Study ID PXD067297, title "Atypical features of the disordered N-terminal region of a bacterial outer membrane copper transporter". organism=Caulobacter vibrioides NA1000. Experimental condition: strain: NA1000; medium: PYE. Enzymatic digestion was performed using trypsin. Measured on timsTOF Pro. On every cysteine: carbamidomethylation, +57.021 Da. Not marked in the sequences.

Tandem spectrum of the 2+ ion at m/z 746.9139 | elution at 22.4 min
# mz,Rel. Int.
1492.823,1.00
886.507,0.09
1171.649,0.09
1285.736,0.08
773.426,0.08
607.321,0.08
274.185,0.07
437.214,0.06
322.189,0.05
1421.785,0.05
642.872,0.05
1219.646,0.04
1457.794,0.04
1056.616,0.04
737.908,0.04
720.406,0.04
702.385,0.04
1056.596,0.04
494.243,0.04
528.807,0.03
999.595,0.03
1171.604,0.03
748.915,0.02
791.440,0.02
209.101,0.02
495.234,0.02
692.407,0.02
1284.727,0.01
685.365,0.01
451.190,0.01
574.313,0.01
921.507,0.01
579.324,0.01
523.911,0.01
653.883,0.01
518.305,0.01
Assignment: AHIDGLIAQGKDVR (0.99)
PTMs: none
Theoretical neutral mass: 1491.8158 Da
Explained intensity: 87%
Backbone bonds with an ion: 9 of 13
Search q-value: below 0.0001
Protein match: ATP synthase gamma chain (atpG, B8H5I1)
Organism: Caulobacter vibrioides
Order not shown by the fragments: Q9-D12, V13-R14
Ions assigned:
209.101,b2
274.185,y2
322.189,b3
437.214,b4
494.243,b5
528.807,y10^2
579.324,a6
607.321,b6
642.872,y12^2
685.365,y6-NH3
692.407,a7
702.385,y6
720.406,b7
737.908,precursor-H2O^2
773.426,y7
791.440,b8
886.507,y8
999.595,y9
1056.616,y10
1171.649,y11
1219.646,b12
1284.727,y12
1421.785,y13
1492.823,precursor